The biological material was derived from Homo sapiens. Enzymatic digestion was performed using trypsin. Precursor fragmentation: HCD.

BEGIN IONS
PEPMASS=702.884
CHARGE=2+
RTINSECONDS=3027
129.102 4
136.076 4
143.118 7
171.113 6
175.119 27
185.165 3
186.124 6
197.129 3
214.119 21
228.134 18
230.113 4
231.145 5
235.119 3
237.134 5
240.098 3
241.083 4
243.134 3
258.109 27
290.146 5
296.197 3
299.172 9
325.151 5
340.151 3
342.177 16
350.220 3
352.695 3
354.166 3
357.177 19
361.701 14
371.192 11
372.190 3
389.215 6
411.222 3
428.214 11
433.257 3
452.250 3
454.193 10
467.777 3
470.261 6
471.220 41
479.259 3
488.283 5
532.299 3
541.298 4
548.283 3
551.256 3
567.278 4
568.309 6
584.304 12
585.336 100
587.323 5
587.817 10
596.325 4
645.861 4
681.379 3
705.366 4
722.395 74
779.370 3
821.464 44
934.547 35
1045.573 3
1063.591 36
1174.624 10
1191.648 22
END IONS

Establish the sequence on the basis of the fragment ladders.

The 2+ precursor ion, m/z 702.884, has neutral mass 1403.753 Da.

y series | from C-terminus | start H2O + H+ (19.018):
y1 175.119: +156.101 = R
y2 290.146: +115.027 = D
y3 389.215: +99.069 = V
y4 488.283: +99.068 = V
y5 585.336: +97.053 = P
y6 722.395: +137.059 = H
y7 821.464: +99.069 = V
y8 934.547: +113.083 = L/I
y9 1063.591: +129.044 = E
y10 1191.648: +128.057 = Q
Step from the final y ion to the whole peptide (MH+): 213.11 = a gap that may be G + R, or N + V (this step gives no order)

b series, reading in from the N-terminus, initial value a proton (1.007):
b2 214.119: +213.112 = a gap that may be G + R, or N + V (this step gives no order)
b3 342.177: +128.058 = Q
b4 471.220: +129.043 = E
b5 584.304: +113.084 = L/I

Together the steps give [gap 213.112]QELVHPVVDR, with each open stretch written as its mass. Any L could be I.

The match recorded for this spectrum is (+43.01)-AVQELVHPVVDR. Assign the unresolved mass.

(+43.01)-AV accounts for the 213.112 gap (calc. 213.111).
Whole peptide: calculated 1403.752 Da, measured 1403.753.

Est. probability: 0.99
Fragment ions:
y1 175.119
y2 290.146
y3 389.215
y4 488.283
y5 585.336
y6 722.395
y6^2+ 361.701
y7 821.464
y8 934.547
y8^2+ 467.777
y9 1063.591
y9^2+ 532.299
y10 1191.648
y10^2+ 596.325
y11^2+ 645.861
b2 214.119
b3 342.177
b4 471.220
b5 584.304
y3-NH3 372.190
y5-NH3 568.309
y6-NH3 705.366
y6-H2O^2+ 352.695
y9-H2O 1045.573
y10-NH3 1174.624
y10-H2O^2+ 587.323
y10-NH3^2+ 587.817
b3-NH3 325.151
b4-NH3 454.193
b5-NH3 567.278
a2 186.124
PV internal 197.129
VQ internal 228.134
QE-CO internal 230.113
HP internal 235.119
VH internal 237.134
QE-H2O internal 240.098
EL internal 243.134
QE internal 258.109
PVV internal 296.197
LVH internal 350.220
VQE internal 357.177
QEL internal 371.192
PVVD internal 411.222
VHPV internal 433.257
VQEL internal 470.261
ELVH internal 479.259